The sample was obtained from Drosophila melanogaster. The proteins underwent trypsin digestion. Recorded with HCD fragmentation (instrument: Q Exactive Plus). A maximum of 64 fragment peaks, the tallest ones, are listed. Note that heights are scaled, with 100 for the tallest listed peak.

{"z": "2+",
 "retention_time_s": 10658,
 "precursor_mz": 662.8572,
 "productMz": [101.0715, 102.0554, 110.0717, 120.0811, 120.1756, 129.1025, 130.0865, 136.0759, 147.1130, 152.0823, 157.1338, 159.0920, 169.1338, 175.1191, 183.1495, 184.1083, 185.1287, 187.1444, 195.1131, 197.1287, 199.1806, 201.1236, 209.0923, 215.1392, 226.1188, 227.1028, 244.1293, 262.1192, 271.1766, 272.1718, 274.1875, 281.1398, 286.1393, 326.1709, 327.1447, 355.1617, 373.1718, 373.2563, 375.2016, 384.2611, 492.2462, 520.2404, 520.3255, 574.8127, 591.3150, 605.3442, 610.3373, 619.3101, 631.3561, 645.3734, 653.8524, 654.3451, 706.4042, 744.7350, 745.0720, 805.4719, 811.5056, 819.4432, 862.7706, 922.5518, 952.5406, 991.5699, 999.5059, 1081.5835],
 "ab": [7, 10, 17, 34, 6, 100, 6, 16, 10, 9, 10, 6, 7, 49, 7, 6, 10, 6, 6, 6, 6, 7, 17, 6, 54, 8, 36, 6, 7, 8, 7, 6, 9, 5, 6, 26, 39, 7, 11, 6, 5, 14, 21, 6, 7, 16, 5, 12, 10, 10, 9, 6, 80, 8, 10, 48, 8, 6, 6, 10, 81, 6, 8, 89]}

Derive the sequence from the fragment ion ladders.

Taking the precursor at m/z 662.8572 with its charge of 2+, we get a neutral mass of 1323.700 Da.

y-ion series, C-terminus onward, starting at 19.018 (water plus a proton):
y1 175.1191: +156.1013 = R
y2 274.1875: +99.0684 = V
y3 373.2563: +99.0688 = V
y4 520.3255: +147.0692 = F
y5 706.4042: +186.0787 = W
y6 805.4719: +99.0677 = V
y7 952.5406: +147.0687 = F
y8 1081.5835: +129.0429 = E
MH+ minus the last y ion: 243.12 = a mass that would fit D + K, or R + S

With a proton (1.007) as the starting point, the b ladder from the N-terminus reads:
b2 244.1293: +243.1220 = a mass that would fit D + K, or R + S
b3 373.1718: +129.0425 = E
b4 520.2404: +147.0686 = F
b5 619.3101: +99.0697 = V

Partial sequence: (243.1220 Da)EFVWFVVR.

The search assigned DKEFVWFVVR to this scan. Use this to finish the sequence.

The gap of 243.1220 is DK, calculated 243.122.
Calculated mass 1323.698 Da; observed 1323.700 Da.

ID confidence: confident, 99%
Explained peaks: [(1081.5835, "y8"), (952.5406, "y7"), (706.4042, "y5"), (226.1188, "b2-H2O"), (175.1191, "y1"), (805.4719, "y6"), (373.1718, "b3"), (244.1293, "b2"), (120.0811, "immonium F"), (355.1617, "b3-H2O"), (520.3255, "y4"), (605.3442, "y9++"), (520.2404, "b4"), (619.3101, "b5"), (102.0554, "immonium E"), (653.8524, "prec-H2O++"), (227.1028, "b2-NH3"), (373.2563, "y3"), (274.1875, "y2"), (591.3150, "a5"), (654.3451, "prec-NH3++"), (159.0920, "immonium W"), (492.2462, "a4")]